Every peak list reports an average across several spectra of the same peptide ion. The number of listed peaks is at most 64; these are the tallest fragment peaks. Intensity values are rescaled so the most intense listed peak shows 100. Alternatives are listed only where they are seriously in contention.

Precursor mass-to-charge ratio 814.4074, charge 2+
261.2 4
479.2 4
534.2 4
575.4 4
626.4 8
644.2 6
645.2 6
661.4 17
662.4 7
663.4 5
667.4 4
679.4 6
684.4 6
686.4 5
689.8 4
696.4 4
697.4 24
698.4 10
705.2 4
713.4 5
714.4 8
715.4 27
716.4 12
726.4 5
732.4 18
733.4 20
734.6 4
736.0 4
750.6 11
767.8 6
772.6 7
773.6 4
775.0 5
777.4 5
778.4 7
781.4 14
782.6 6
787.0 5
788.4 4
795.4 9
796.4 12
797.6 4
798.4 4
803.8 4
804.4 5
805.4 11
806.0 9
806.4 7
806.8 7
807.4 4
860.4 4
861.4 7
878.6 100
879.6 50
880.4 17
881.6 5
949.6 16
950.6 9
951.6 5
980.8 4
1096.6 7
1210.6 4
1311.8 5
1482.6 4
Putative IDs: {"SAGTTNFAPPPPSQQK": "90%"}
Molecular formula: C71H110N20O24; Monoisotopic mass: 1626.8002 Da; Order not shown by the fragments: S1-T4, P11-K16
Fragment annotation:
261.2 4 none
479.2 4 none
534.2 4 none
575.4 4 none
626.4 8 none
644.2 6 none
645.2 6 none
661.4 17 b7-H2O
662.4 7 none
663.4 5 none
667.4 4 y6-NH3
679.4 6 b7
684.4 6 y6
686.4 5 none
689.8 4 none
696.4 4 none
697.4 24 none
698.4 10 none
705.2 4 none
713.4 5 none
714.4 8 none
715.4 27 none
716.4 12 none
726.4 5 none
732.4 18 b8-H2O
733.4 20 b8-NH3
734.6 4 b8-NH3 M+1
736.0 4 none
750.6 11 b8
767.8 6 none
772.6 7 none
773.6 4 none
775.0 5 none
777.4 5 none
778.4 7 none
781.4 14 y7
782.6 6 y7 M+1
787.0 5 none
788.4 4 none
795.4 9 none
796.4 12 none
797.6 4 none
798.4 4 none
803.8 4 none
804.4 5 none
805.4 11 precursor-H2O^2+
806.0 9 none
806.4 7 none
806.8 7 none
807.4 4 none
860.4 4 y8-H2O
861.4 7 none
878.6 100 y8
879.6 50 y8 M+1
880.4 17 none
881.6 5 none
949.6 16 y9
950.6 9 y9 M+1
951.6 5 none
980.8 4 none
1096.6 7 y10
1210.6 4 y11
1311.8 5 y12
1482.6 4 none

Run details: The analysed material came from Danio rerio. MS2 fragmentation method: CID. Low-resolution MS/MS; allow 0.5 m/z on fragment masses.